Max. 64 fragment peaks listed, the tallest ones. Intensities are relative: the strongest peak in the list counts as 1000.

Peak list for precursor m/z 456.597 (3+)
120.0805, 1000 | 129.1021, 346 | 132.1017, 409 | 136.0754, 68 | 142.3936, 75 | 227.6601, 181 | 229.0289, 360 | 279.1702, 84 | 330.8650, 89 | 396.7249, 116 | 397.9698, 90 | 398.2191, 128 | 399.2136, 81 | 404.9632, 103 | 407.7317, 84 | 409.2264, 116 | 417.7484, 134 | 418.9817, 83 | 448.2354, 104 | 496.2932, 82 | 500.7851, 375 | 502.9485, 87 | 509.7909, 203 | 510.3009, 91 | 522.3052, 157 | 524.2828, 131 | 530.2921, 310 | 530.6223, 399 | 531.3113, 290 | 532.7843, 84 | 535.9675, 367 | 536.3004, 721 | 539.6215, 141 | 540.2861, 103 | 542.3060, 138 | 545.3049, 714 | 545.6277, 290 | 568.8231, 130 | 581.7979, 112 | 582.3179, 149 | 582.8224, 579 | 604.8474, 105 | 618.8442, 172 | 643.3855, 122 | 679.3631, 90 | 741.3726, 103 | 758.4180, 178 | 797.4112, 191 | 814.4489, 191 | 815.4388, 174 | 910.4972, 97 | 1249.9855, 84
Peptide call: KILRHEGPSAFL, 0.90
Elemental formula: C63H102N18O16
Matched intensity: 35%
Bonds covered: 4 of 11
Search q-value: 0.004
From protein: Mitochondrial glutamate carrier 1 (SLC25A22, Q9H936)
Protein positions: 274-285
Organism: Homo sapiens
Assigned peaks: y1 at 132.10; y2 at 279.17; b7 2+ at 417.75; b9 2+ at 509.79; b10 2+ at 545.30; b11 2+ at 618.84; b9-H2O 2+ at 500.79; b10-H2O 2+ at 536.30; immonium F at 120.08

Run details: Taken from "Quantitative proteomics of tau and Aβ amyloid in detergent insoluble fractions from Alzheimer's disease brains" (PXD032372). The sample originates from Homo sapiens. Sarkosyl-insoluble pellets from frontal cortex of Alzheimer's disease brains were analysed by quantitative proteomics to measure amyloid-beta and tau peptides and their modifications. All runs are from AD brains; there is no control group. Recorded for this sample: material: frontal cortex; clinical group: Alzheimer's disease. Proteins were proteolysed with Lys-N. Instrument: Orbitrap Eclipse (fragmentation by HCD).